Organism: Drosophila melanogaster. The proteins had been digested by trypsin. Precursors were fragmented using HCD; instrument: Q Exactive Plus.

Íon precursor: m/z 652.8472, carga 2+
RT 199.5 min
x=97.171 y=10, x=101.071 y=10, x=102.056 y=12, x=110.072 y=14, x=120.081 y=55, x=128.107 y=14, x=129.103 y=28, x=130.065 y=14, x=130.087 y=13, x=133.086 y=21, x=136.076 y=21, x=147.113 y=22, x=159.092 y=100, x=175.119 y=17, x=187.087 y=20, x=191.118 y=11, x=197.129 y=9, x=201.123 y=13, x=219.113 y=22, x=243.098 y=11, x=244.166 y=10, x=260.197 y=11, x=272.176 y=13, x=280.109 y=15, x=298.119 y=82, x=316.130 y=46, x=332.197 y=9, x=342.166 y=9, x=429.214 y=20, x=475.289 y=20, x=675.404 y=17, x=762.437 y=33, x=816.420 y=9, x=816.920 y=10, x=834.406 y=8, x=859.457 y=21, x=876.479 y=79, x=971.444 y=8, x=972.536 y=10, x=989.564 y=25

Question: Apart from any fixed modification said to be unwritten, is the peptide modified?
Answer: Yes, namely acetylation on the N-terminus.

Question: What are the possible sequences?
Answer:
* [Acetyl]-SWLNSSLSQLK (99%)

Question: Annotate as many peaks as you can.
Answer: 101.071 [Q immonium]; 102.056 [a1]; 129.103 [y1-H2O]; 130.087 [y1-NH3]; 147.113 [y1]; 159.092 [W immonium]; 201.123 [int. SL]; 260.197 [y2]; 298.119 [b2-H2O]; 316.130 [b2]; 429.214 [b3]; 475.289 [y4]; 675.404 [y6]; 762.437 [y7]; 859.457 [y8-NH3]; 876.479 [y8]; 972.536 [y9-NH3]; 989.564 [y9]

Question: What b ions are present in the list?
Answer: b2 and b3.

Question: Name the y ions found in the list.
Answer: y1, y2, y4, y6, y7, y8 and y9.

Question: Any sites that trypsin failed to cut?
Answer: No missed cleavages.

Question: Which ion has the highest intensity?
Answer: What appears at m/z 159.092 is W immonium, namely the immonium ion of tryptophan.